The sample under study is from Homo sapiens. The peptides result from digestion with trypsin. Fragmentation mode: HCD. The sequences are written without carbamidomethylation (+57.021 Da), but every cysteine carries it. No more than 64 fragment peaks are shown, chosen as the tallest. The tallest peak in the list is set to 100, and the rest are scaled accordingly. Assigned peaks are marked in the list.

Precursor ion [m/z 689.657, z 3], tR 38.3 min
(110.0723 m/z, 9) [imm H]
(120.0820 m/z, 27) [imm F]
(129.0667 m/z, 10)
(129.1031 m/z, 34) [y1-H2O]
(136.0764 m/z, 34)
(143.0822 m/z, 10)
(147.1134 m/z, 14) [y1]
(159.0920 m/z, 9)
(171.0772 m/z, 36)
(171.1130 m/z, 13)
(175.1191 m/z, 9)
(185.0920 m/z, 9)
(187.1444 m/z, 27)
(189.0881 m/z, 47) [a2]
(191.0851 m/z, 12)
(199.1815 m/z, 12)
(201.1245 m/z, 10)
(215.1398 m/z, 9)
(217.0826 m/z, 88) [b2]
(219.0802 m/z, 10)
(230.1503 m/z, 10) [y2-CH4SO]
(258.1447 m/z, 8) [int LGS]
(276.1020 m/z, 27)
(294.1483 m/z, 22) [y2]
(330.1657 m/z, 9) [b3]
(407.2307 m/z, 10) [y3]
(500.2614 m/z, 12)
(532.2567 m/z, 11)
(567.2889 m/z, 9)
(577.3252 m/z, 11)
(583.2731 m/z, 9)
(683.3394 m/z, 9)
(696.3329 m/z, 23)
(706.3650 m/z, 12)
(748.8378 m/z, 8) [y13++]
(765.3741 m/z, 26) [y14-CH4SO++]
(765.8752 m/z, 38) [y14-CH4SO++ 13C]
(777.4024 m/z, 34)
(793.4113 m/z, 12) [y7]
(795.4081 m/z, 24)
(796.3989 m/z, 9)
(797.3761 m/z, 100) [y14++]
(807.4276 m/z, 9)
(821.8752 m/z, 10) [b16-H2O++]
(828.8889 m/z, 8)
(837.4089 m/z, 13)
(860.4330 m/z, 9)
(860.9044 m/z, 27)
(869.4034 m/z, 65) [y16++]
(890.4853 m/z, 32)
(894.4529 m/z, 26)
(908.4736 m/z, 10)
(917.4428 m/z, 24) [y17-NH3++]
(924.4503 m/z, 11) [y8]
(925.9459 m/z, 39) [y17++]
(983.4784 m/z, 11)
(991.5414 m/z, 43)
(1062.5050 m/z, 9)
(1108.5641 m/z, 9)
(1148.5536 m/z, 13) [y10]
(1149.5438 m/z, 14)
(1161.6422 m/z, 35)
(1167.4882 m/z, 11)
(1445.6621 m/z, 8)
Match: TDLGSPNSFSHMSEGILM[+15.9949]K [firm]
Mods: oxidation on M18 | Matched intensity: 48% | Protein: Zinc finger FYVE domain-containing protein 9 (ZFYVE9, O95405) | Taxon: Homo sapiens | Order not shown by the fragments: T1-D2, G4-S5, N7-F9, S10-H11, S13-I16